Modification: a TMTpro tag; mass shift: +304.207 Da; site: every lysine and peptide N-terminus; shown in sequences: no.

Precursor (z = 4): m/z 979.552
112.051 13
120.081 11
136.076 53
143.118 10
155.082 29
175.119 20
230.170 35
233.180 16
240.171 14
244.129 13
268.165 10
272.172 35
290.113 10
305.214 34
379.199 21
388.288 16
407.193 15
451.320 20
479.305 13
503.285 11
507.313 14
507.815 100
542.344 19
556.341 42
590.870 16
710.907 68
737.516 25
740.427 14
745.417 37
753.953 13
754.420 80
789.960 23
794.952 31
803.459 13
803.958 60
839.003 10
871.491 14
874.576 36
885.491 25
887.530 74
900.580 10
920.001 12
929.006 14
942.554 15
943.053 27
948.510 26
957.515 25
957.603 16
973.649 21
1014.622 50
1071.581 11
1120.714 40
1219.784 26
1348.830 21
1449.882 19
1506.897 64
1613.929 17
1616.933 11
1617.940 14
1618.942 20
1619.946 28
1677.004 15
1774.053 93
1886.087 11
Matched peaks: 175.119 y1 | 272.172 y2 | 874.576 y5 | 973.649 y6 | 1120.714 y7 | 1219.784 y8 | 1348.830 y9 | 1449.882 y10 | 1506.897 y11 | 753.953 y11²⁺ | 1677.004 y13 | 839.003 y13²⁺ | 1774.053 y14 | 887.530 y14²⁺ | 737.516 b1 | 900.580 b2 | 957.603 b3 | 479.305 b3²⁺ | 1014.622 b4 | 507.815 b4²⁺ | 556.341 b5²⁺ | 710.907 b8²⁺ | 754.420 b9²⁺ | 803.958 b10²⁺ | 885.491 b11²⁺ | 929.006 b12²⁺ | 957.515 b13²⁺ | 942.554 y15-H2O²⁺ | 943.053 y15-NH3²⁺ | 745.417 b9-H2O²⁺ | 794.952 b10-H2O²⁺ | 920.001 b12-H2O²⁺ | 948.510 b13-H2O²⁺ | 155.082 int GP | 244.129 int SGV | 268.165 int PGI | 407.193 int PPPD | 120.081 F immonium | 136.076 Y immonium | 305.214 intact tag
Peptide: KYGGPPPDSVYSGVQPGIGTEVFVGKIPR selected as M+1
Est. probability: 0.70
Close rivals: KYGGPPPDSVYSGVQ(+0.98)PGIGTEVFVGKIPR, probability 0.20
Protein: Heterogeneous nuclear ribonucleoprotein R (HNRNPR, O43390) | Species: Homo sapiens

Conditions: Source species: Homo sapiens. Digested with trypsin. Mass spectrometer: Orbitrap Exploris 480. Fragmentation method: HCD.